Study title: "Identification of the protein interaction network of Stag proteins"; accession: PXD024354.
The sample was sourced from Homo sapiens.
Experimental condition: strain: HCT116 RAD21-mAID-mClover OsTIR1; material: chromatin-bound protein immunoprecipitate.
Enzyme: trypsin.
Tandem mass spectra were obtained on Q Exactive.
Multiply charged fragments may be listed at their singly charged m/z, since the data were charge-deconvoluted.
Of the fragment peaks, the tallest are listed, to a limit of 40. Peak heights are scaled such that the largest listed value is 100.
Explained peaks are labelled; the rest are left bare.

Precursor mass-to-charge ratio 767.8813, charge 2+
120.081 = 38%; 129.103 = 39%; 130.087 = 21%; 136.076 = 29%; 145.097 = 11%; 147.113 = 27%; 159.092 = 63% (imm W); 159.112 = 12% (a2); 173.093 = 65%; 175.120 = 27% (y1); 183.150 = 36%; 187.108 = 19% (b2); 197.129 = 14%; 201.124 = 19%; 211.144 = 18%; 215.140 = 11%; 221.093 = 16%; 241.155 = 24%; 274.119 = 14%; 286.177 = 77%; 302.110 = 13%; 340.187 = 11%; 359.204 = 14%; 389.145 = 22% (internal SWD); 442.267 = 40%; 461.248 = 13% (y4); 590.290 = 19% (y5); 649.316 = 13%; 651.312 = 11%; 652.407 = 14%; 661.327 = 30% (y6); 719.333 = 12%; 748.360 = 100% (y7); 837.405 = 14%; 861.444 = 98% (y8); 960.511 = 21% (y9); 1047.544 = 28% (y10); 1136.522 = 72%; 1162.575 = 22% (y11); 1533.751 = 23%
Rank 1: VSWDSVLSAEQTGR 99%
Formula: C65H103N19O24; Theoretical neutral mass: 1533.7423 Da; Cleavages seen: 10 of 13; Protein: Nucleolar MIF4G domain-containing protein 1 (NOM1, Q5C9Z4); Location: 595-608; Observed mass: 1533.748 Da; Order taken from the database: V1-S2, Q11-G13